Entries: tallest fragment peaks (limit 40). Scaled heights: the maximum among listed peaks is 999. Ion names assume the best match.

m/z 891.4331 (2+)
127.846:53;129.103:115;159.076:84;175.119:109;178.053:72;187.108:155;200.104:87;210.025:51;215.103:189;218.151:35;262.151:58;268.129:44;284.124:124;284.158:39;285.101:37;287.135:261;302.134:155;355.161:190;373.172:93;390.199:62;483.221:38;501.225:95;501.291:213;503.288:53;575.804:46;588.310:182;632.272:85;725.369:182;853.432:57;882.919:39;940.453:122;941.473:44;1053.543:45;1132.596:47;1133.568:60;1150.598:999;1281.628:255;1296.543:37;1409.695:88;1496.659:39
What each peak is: 175.119 = y1 +R | 262.151 = y2 +S | 588.310 = y6 | 725.369 = y7 +H | 853.432 = y8 +Q | 940.453 = y9 +S | 1053.543 = y10 +L | 1150.598 = y11 +P | 575.804 = y11 2+ | 1281.628 = y12 +M | 1409.695 = y13 +Q | 215.103 = b2 +DV | 302.134 = b3 +S | 373.172 = b4 +A | 632.272 = b6 +QM | 1133.568 = y11-NH3 | 284.124 = b3-H2O | 355.161 = b4-H2O | 483.221 = b5-H2O | 187.108 = a2 | 882.919 = precursor-NH3 2+ | 159.076 = SA internal | 200.104 = AQ internal | 287.135 = SAQ internal
Putative IDs:
- DVSAQMPLSQHSPAASR [very high]
Modifications: none
Calculated mass: 1780.8526 Da
Matched intensity: 78%
Bonds covered: 12 of 16
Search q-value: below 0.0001
Protein match: Pentacotripeptide-repeat region of PRORP domain-containing protein (LtaPh_1809200, A0A640KFG6)
Position in protein: 1043-1059
Protein's organism: Leishmania tarentolae
Precursor neutral mass: 1780.852 Da

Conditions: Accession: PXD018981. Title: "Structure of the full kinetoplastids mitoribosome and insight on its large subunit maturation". Species in the dataset: Leishmania tarentolae and Trypanosoma cruzi cruzi. The protease used was trypsin. Acquired on Q Exactive with HCD.